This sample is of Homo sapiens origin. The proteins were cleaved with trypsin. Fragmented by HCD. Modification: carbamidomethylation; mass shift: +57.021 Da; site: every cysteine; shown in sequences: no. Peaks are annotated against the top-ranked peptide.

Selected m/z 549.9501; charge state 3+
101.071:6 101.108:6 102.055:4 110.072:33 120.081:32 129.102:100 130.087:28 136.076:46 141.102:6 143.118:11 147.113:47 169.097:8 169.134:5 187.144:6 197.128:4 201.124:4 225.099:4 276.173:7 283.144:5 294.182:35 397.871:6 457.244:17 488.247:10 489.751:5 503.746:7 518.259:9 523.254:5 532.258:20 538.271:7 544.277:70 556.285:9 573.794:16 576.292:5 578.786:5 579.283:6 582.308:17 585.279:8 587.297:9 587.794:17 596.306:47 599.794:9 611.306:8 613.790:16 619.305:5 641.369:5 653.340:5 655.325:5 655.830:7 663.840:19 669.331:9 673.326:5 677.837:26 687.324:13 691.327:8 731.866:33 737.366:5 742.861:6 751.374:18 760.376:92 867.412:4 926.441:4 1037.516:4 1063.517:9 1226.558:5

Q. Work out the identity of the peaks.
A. 129.102 [y1-H2O], 760.376 [y12++], 544.277 [precursor-NH3+++], 147.113 [y1], 596.306 [b10++], 136.076 [imm Y], 294.182 [y2], 731.866 [y11++], 110.072 [imm H], 120.081 [imm F], 130.087 [y1-NH3], 677.837 [b11++], 751.374 [b12++], 587.794 [b10-NH3++], 457.244 [y3], 488.247 [y11+++], 587.297 [b10-H2O++], 169.097 [b2-NH3], 276.173 [y2-H2O], 742.861 [b12-NH3++], 101.071 [imm Q], 101.108 [a1], 619.305 [y9++], 576.292 [y4-H2O], 867.412 [y6], 225.099 [internal SH], 1037.516 [b9-NH3]

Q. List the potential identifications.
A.
- KGPQVRDWSHYFK | secure, 99%